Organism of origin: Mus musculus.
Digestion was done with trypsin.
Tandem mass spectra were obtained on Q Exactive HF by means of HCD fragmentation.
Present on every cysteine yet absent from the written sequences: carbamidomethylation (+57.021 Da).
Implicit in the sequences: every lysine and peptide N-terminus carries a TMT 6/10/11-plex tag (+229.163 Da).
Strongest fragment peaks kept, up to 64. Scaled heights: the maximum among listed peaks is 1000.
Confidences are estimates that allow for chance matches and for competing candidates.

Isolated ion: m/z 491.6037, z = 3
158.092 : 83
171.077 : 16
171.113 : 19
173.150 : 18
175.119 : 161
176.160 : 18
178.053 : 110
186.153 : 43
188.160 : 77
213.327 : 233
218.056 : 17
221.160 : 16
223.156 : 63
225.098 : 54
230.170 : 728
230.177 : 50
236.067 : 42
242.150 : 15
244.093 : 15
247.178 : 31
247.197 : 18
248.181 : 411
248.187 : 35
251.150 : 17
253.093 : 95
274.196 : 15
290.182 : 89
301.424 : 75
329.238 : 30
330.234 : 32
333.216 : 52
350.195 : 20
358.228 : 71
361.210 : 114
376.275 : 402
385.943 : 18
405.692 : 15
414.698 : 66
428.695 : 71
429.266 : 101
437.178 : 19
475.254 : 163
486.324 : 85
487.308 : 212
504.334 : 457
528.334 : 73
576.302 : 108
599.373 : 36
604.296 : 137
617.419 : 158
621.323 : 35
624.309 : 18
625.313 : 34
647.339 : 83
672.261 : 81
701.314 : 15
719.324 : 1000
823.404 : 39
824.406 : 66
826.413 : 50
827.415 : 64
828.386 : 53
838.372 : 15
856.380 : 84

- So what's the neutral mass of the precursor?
  1471.789 Da, obtained as 3 × (m/z − 1.00728).

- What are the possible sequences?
  1) MNEDHIQK: 99%

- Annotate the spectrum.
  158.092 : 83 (?)
171.077 : 16 (?)
171.113 : 19 (?)
173.150 : 18 (?)
175.119 : 161 (?)
176.160 : 18 (?)
178.053 : 110 (?)
186.153 : 43 (?)
188.160 : 77 (?)
213.327 : 233 (?)
218.056 : 17 (?)
221.160 : 16 (?)
223.156 : 63 (HI-CO internal)
225.098 : 54 (DH-CO internal)
230.170 : 728 (intact tag)
230.177 : 50 (?)
236.067 : 42 (?)
242.150 : 15 (IQ internal)
244.093 : 15 (NE internal)
247.178 : 31 (?)
247.197 : 18 (?)
248.181 : 411 (?)
248.187 : 35 (?)
251.150 : 17 (HI internal)
253.093 : 95 (DH internal)
274.196 : 15 (?)
290.182 : 89 (?)
301.424 : 75 (?)
329.238 : 30 (?)
330.234 : 32 (?)
333.216 : 52 (a(1)+)
350.195 : 20 (?)
358.228 : 71 (?)
361.210 : 114 (b(1)+)
376.275 : 402 (y(1)+)
385.943 : 18 (?)
405.692 : 15 (?)
414.698 : 66 (?)
428.695 : 71 (b(5)++)
429.266 : 101 (?)
437.178 : 19 (?)
475.254 : 163 (b(2)+)
486.324 : 85 (y(2)-H2O+)
487.308 : 212 (y(2)-NH3+)
504.334 : 457 (y(2)+)
528.334 : 73 (?)
576.302 : 108 (a(3)+)
599.373 : 36 (?)
604.296 : 137 (b(3)+)
617.419 : 158 (y(3)+)
621.323 : 35 (?)
624.309 : 18 (?)
625.313 : 34 (?)
647.339 : 83 (?)
672.261 : 81 (?)
701.314 : 15 (b(4)-H2O+)
719.324 : 1000 (b(4)+)
823.404 : 39 (?)
824.406 : 66 (?)
826.413 : 50 (?)
827.415 : 64 (?)
828.386 : 53 (a(5)+)
838.372 : 15 (b(5)-H2O+)
856.380 : 84 (b(5)+)

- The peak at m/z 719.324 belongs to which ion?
  It is b(4)+ at m/z 719.324: the first 4 residues (MNED), charge 1+.

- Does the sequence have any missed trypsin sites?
  No.